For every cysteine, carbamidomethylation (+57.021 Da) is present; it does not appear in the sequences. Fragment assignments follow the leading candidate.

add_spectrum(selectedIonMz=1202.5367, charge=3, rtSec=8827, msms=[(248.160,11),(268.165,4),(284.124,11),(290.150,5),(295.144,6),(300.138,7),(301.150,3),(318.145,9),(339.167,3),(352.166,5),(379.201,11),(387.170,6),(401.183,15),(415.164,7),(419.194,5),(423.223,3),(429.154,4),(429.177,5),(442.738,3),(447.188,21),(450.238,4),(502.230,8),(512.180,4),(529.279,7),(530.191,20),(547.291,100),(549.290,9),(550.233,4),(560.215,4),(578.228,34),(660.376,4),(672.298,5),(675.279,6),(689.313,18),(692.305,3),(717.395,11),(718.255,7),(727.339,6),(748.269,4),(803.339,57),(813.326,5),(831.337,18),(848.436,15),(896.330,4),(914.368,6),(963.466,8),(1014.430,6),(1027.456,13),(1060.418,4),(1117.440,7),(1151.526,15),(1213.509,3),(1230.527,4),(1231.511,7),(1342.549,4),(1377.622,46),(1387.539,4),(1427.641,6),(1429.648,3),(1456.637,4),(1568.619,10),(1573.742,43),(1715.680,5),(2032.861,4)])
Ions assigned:
y2 +TK	248.16
y3 +M	379.20
y4 +A	450.24
y5 +P	547.29
y6 +I	660.38
y7 +G	717.40
y8 +M	848.44
y9 +D	963.47
y11 +GM	1151.53
y13 +PE	1377.62
y13^2+	689.31
y15 +PV	1573.74
b3 +PGY	318.15
b4 +E	447.19
b5 +M	578.23
b6 +P	675.28
b7 +Q	803.34
b9 +PN	1014.43
b14	1568.62
b15 +F	1715.68
b18 +FGL	2032.86
y5-H2O	529.28
b3-H2O	300.14
b4-H2O	429.18
b5-H2O	560.22
b13-H2O	1387.54
a3	290.15
a4	419.19
a5	550.23
internal-GLP	268.17
internal-PEG	284.12
internal-FF	295.14
internal-FFG	352.17
internal-PAMT	401.18
internal-PEGM	415.16
internal-PVPE	423.22
internal-PNGC	429.15
internal-PEGMD	530.19
Assignment: PGYEMPQPNGCSSYFFGLPVPEGMDMGIPAMTK
Estimated probability: 0.99
Chemical formula: C160H237N37O48S5
Calculated mass: 3604.5845 Da
Error: +1.0 ppm
Explained intensity: 79%
Bonds covered: 19 of 32
From protein: Group XIIB secretory phospholipase A2-like protein (PLA2G12B, A0A172EAM2)
Protein positions: 96-128
Protein's organism: Dicentrarchus labrax
Observed mass: 3604.588 Da
Order not fixed by the main ion series: P1-Y3, P8-N9, G10-Y14, F16-L18, P19-V20, P21-E22, G23-M24, T32-K33

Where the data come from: Sample organism: Dicentrarchus labrax. Conditions of this sample: material: liver; time: 85 days of feeding. Peptides were produced with trypsin as the protease. Data were collected on Q Exactive.